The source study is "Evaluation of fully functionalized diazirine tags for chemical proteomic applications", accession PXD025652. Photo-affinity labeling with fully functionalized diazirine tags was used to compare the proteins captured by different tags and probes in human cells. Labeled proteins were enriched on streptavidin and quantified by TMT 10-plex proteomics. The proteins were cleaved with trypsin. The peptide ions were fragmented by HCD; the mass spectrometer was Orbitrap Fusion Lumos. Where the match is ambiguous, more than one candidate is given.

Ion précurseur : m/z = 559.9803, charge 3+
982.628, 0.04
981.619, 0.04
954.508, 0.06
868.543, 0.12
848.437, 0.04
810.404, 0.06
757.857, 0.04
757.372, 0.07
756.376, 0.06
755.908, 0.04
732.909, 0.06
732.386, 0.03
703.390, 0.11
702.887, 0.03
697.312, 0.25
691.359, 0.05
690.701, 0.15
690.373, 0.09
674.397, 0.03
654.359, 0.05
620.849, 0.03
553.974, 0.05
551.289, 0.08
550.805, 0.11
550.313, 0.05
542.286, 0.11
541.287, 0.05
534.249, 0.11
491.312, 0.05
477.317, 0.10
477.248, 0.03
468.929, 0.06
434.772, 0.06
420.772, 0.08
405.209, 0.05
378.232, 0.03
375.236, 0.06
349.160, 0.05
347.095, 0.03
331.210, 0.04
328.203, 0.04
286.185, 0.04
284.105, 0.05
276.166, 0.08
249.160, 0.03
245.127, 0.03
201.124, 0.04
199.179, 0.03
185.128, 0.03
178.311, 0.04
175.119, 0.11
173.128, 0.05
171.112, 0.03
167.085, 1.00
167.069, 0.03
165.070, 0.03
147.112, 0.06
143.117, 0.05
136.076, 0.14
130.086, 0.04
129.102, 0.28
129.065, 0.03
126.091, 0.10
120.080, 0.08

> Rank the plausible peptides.
GGVKRISGLIYEETR - secure

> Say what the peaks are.
136.076: immonium Y, 175.119: y1, 276.166: y2, 349.160: y5²⁺, 378.232: b8²⁺, 405.209: y3, 434.772: b9²⁺, 491.312: b10²⁺, 534.249: y4, 553.974: precursor-H2O³⁺, 697.312: y5, 732.909: y12²⁺, 810.404: y6, 868.543: b9, 981.619: b10, 982.628: b10 M+1